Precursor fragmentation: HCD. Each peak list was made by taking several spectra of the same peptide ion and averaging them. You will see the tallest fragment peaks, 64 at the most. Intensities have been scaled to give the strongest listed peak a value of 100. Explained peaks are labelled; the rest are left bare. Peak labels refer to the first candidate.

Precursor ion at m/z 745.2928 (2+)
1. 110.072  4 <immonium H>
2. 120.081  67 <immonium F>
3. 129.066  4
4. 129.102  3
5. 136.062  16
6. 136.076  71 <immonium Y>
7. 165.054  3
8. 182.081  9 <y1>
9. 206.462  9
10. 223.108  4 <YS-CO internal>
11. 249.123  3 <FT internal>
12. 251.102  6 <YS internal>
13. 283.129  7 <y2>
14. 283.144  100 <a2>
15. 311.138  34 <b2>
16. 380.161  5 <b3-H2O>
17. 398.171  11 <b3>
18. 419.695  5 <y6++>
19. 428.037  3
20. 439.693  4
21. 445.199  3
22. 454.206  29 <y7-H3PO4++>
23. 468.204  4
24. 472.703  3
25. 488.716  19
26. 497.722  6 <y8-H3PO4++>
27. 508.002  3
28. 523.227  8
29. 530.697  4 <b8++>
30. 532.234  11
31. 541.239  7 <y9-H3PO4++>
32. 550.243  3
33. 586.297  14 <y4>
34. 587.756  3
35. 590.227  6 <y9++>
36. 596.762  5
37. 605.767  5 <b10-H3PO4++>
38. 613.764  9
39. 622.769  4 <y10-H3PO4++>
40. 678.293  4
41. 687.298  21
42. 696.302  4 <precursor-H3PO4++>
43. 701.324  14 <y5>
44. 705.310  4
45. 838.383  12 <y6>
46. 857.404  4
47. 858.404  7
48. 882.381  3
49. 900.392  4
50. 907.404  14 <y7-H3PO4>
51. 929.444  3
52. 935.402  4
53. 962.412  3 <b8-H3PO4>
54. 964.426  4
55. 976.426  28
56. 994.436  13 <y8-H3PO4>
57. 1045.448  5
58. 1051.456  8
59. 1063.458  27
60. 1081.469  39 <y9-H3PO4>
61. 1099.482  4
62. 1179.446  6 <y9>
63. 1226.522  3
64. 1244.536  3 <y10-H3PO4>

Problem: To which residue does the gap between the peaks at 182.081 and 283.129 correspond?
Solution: Subtraction gives 101.048, which matches the residue mass of threonine (T) (101.048).

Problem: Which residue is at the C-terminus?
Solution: Y, that is, tyrosine.

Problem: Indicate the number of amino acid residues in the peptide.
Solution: Number of residues: 11.

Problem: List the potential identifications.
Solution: FYSSS[Phospho]HDRFTY
Confidence: probable

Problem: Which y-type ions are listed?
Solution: y1, y2, y4, y5, y6 and y9.

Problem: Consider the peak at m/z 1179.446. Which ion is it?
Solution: The identity of the m/z 1179.446 peak is y9: the last 9 residues (SSSHDRFTY), charge 1+.

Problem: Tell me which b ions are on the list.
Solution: b2, b3 and b8.

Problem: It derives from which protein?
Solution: Adenylate cyclase (cyaA, P00936), residues 786 to 796.